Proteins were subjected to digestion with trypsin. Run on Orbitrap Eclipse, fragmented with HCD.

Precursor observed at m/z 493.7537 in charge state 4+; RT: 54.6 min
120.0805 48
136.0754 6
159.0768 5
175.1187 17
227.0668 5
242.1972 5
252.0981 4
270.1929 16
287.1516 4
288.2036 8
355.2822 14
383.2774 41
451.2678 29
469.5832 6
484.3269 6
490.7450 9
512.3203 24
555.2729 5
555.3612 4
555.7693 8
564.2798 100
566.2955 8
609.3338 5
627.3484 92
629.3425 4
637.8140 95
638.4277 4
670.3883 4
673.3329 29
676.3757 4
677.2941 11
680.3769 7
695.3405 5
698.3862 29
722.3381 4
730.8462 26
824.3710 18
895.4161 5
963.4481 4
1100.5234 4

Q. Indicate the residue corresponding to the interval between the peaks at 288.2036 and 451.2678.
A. Taking the difference yields 163.0642, in agreement with tyrosine (Y), residue mass 163.0633.

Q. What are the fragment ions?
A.
y1 +R: 175.1187
y2 +I: 288.2036
y3 +Y: 451.2678
y4 +D: 566.2955
y5 +E: 695.3405
y7^2 +RE: 490.7450
y8^2 +F: 564.2798
y9^2 +F: 637.8140
y10^2 +A: 673.3329
y11^2 +D: 730.8462
b2 +RL: 270.1929
b3 +L: 383.2774
b4 +E: 512.3203
b5 +D: 627.3484
b6 +A: 698.3862
y7-NH3: 963.4481
y8-H2O^2: 555.2729
y8-NH3^2: 555.7693
y11-NH3^2: 722.3381
b5-H2O: 609.3338
b6-H2O: 680.3769
a2: 242.1972
a3: 355.2822
a4: 484.3269
a6: 670.3883
immonium F: 120.0805
immonium Y: 136.0754

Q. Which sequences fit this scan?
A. RLLEDAFFREEDYIR
ID confidence: confident